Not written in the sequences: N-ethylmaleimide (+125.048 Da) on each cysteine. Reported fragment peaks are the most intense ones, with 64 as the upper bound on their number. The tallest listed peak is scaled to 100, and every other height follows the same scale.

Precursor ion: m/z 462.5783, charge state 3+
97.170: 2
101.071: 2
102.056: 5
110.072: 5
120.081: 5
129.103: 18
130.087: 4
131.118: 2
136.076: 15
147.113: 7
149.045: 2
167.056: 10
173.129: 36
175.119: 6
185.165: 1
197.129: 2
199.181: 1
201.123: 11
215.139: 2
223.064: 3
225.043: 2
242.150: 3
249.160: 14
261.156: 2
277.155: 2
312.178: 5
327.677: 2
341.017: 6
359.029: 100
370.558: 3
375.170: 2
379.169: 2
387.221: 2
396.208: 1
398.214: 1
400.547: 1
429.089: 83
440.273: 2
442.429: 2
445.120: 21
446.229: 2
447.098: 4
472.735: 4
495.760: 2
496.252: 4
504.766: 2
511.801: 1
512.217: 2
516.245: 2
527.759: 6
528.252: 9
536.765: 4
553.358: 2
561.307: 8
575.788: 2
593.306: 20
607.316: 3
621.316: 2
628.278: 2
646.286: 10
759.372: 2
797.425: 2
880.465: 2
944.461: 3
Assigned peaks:
m/z 175.119: y_1
m/z 312.178: y_2
m/z 440.273: y_3
m/z 553.358: y_4
m/z 797.425: y_6
m/z 944.461: y_7
m/z 472.735: y_7^2+
m/z 536.765: y_8^2+
m/z 593.306: y_9^2+
m/z 201.123: b_2
m/z 880.465: y_7-CH4SO
m/z 504.766: y_8-CH4SO^2+
m/z 527.759: y_8-H2O^2+
m/z 528.252: y_8-NH3^2+
m/z 561.307: y_9-CH4SO^2+
m/z 173.129: a_2
m/z 101.071: immonium Q
m/z 102.056: immonium E
m/z 110.072: immonium H
Peptide candidates:
* SLLQM[Oxidation]DELKHR: 99%
Mods: oxidation on M5 | Chemical formula: C58H100N18O19S | Theoretical neutral mass: 1384.7133 Da | Intensity explained: 27% | Protein: RNA helicase (Mtr4, Q9Y134) | Protein's organism: Drosophila melanogaster | Measured neutral mass: 1384.713 Da

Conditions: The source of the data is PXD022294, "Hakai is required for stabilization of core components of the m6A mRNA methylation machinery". The specimen is from Drosophila melanogaster. Experimental condition: strain: S2R+; material: cells; genotype: control knockdown (lacZ dsRNA). Proteolysis was carried out with trypsin. These are HCD spectra acquired on Q Exactive Plus.